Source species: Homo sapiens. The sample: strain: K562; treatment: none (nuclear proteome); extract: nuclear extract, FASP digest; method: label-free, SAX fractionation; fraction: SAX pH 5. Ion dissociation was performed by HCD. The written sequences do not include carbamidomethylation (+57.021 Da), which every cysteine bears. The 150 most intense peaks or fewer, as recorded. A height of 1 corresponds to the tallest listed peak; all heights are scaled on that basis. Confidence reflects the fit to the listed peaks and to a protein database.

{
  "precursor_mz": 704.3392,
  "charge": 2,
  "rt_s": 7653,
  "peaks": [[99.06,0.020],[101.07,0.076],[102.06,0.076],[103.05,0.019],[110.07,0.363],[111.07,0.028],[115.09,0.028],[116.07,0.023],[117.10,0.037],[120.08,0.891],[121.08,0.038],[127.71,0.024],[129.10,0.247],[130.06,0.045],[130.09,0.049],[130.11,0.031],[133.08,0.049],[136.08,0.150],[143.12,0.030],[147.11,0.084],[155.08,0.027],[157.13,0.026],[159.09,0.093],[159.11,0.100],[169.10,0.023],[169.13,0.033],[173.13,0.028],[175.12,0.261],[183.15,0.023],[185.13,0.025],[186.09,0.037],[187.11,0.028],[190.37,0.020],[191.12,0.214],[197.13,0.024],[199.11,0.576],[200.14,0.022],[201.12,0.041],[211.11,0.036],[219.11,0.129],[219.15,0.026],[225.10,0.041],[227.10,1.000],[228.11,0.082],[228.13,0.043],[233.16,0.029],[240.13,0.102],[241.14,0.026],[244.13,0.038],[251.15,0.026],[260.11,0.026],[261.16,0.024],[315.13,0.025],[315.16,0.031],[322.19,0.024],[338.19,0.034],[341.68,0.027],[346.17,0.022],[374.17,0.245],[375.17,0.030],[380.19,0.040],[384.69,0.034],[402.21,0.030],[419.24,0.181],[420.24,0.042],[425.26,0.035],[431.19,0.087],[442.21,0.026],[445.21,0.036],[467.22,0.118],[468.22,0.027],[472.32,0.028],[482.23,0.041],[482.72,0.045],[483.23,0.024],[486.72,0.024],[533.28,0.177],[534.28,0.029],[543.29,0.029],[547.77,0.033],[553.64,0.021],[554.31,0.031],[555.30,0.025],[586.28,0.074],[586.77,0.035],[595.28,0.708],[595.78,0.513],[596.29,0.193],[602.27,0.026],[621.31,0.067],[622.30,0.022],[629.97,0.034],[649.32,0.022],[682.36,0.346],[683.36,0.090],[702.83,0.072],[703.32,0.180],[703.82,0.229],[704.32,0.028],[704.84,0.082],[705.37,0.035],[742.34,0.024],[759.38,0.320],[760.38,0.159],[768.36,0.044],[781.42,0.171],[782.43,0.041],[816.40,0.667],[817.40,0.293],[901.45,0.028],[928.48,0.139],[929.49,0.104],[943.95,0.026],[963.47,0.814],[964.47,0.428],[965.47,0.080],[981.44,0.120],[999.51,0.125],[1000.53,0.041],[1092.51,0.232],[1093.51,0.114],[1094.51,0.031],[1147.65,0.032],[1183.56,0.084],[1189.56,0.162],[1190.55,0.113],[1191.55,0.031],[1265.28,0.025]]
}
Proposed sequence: FAPEFGPENPFR 99%
Monoisotopic mass: 1406.6619 Da | Error: +1.4 ppm | Source protein: Pre-mRNA-processing factor 17 (CDC40, O60508) | Residues: 89-100 | Taxon: Homo sapiens | Residues whose order the peaks leave open: F1-A2, P7-E8, P10-F11
Labelled peaks:
m/z 175.12: y1
m/z 419.24: y3
m/z 533.28: y4
m/z 759.38: y6
m/z 380.19: y6^2
m/z 816.40: y7
m/z 963.47: y8
m/z 1092.51: y9
m/z 1189.56: y10
m/z 595.28: y10^2
m/z 219.11: b2
m/z 445.21: b4
m/z 402.21: y3-17
m/z 586.28: y10-18^2
m/z 622.30: y11-17^2
m/z 191.12: a2
m/z 155.08: int(GP)
m/z 169.10: int(AP)
m/z 199.11: int(PE-28)
m/z 227.10: int(PE)
m/z 374.17: int(PEF)
m/z 431.19: int(PEFG)
m/z 102.06: Imm-E
m/z 120.08: Imm-F
m/z 121.08: Imm-F M+1
m/z 228.11: int(PE) M+1
m/z 375.17: int(PEF) M+1
m/z 420.24: y3 M+1
m/z 595.78: y10^2 M+1
m/z 596.29: y10^2 M+2
m/z 760.38: y6 M+1
m/z 817.40: y7 M+1
m/z 964.47: y8 M+1
m/z 965.47: y8 M+2
m/z 1093.51: y9 M+1
m/z 1094.51: y9 M+2
Apparently also in the isolation window: HSLEPGFGSSLAFVGAEHLR (3+, m/z 704.36): b2 225.10, y3 425.26, b4 467.22, y4 554.31, y6 682.36